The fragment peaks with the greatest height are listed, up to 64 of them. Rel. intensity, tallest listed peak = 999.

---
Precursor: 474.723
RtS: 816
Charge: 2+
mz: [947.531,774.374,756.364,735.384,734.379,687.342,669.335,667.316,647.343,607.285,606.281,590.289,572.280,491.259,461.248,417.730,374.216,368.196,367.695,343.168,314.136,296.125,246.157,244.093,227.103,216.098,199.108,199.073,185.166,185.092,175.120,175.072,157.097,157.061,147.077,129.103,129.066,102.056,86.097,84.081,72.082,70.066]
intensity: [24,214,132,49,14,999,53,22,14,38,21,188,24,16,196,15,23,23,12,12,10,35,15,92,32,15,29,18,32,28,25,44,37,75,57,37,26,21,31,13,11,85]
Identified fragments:
* 175.12 = y1
* 246.16 = y2
* 374.22 = y3
* 461.25 = y4
* 590.29 = y5
* 687.34 = y6
* 774.37 = y7
* 175.07 = b2
* 572.28 = y5-18
* 669.34 = y6-18
* 756.36 = y7-18
* 157.06 = b2-18
* 244.09 = b3-18
* 147.08 = a2
* 157.10 = int SP-28
* 185.09 = int SP
* 199.11 = int PE-28
* 216.10 = int SQ
* 227.10 = int PE
* 296.13 = int SPE-18
* 314.14 = int SPE
* 70.07 = immonium P
* 102.06 = immonium E
Top hit: SSSPESQAR [confident]
Cleavages seen: 7 of 8
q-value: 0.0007
Observed mass: 947.431 Da
Stretches of unproven order: none

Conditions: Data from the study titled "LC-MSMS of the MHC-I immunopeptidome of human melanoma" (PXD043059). The analysed material came from Homo sapiens. Sample details: extract: MHC class I immunoprecipitated peptides. These are peptides measured without any protease digest. The peptides were measured on orbitrap.